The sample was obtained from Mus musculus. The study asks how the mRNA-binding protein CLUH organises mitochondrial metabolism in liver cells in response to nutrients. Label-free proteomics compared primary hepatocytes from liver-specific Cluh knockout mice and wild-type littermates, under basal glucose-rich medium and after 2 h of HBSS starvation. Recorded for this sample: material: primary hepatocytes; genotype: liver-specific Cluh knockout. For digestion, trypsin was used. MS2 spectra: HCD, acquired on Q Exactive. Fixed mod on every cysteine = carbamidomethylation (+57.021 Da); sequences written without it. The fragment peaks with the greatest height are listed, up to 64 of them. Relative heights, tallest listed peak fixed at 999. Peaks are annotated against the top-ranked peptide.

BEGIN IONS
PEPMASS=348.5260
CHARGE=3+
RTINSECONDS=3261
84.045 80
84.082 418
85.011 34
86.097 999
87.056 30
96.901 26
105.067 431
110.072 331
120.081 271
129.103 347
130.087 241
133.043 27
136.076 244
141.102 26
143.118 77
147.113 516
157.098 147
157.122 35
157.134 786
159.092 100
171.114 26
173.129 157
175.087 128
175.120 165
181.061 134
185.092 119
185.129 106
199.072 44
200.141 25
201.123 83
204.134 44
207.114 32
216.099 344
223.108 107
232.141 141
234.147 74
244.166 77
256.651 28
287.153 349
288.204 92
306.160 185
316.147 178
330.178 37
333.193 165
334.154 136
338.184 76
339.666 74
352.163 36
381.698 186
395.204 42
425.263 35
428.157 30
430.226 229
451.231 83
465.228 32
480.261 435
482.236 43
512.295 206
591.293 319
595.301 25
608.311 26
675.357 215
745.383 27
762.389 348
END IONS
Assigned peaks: 175.120 is y1, 288.204 is y2, 425.263 is y3, 512.295 is y4, 256.651 is y4++, 675.357 is y5, 338.184 is y5++, 762.389 is y6, 381.698 is y6++, 430.226 is y7++, 287.153 is y7+++, 185.129 is b2, 157.134 is a2, 86.097 is immonium L/I, 110.072 is immonium H, 136.076 is immonium Y
Proposed peptides:
* AIPSYSHLR, firm
PTMs: none | Chemical formula: C47H74N14O13 | Matched intensity: 41% | From protein: FAT atypical cadherin 1 (Fat1, A0A1L1SQU7) | Residues: 392-400 | Taxon: Mus musculus | Precursor neutral mass: 1042.556 Da | Order not shown by the fragments: A1-I2